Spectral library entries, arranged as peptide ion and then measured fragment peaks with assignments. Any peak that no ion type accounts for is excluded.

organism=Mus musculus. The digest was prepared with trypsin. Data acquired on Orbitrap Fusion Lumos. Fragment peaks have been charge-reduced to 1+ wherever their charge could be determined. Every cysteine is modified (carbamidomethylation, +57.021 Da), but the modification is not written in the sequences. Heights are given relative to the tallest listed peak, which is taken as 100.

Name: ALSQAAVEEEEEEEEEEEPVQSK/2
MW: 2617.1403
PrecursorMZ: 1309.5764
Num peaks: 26
157.135 8 a2
216.098 11 internal SQ
259.093 7 internal EE
287.135 9 internal SQA
325.189 10 internal PVQ
344.195 14 y3-H2O
345.178 11 y3-NH3
358.174 7 internal SQAA
362.205 11 y3
400.220 7 b4
471.259 13 b5
524.286 8 b6-H2O
542.298 17 b6
558.327 100 y5
641.363 8 b7
669.362 10 y6-H2O
687.372 12 y6
816.410 6 y7
945.453 14 y8
1074.491 13 y9
1203.526 20 y10
1332.576 12 y11
1590.673 17 y13
1719.702 10 y14
1848.739 18 y15
1977.784 30 y16
Confidence in the match: 99%

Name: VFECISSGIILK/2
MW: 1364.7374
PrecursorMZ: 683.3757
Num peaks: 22
120.081 52 Imm-F
129.102 7 y1-H2O
147.113 16 y1
219.149 88 a2
247.145 48 b2
249.124 12 internal FE-CO
260.198 19 y2
272.070 12 internal EC-H2O
277.119 16 internal FE
290.081 13 internal EC
345.178 13 internal ISSG
373.282 19 y3
376.188 13 b3
437.151 12 internal FEC
543.383 14 y5
630.420 19 y6
717.452 100 y7
830.536 49 y8
990.566 68 y9
1101.600 13 y10-H2O
1119.608 79 y10
1266.675 9 y11
Confidence in the match: 99%